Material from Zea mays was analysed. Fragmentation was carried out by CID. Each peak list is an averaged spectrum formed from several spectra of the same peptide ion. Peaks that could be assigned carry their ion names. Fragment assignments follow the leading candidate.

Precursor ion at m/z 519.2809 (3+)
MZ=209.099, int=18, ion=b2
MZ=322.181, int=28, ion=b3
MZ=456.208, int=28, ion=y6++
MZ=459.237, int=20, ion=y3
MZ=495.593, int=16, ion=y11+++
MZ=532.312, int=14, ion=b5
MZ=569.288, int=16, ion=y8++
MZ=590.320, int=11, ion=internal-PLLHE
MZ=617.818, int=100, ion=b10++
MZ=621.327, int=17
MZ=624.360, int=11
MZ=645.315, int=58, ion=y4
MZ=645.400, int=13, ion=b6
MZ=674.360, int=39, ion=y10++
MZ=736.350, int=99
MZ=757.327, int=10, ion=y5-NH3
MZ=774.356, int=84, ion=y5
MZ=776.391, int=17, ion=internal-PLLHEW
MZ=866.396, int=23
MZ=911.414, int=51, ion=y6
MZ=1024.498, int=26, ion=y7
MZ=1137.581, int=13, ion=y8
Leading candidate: AHLPLLHEWHFR, 0.99
Modified residues: none
Elemental formula: C75H106N22O15
Bond coverage: 10 of 11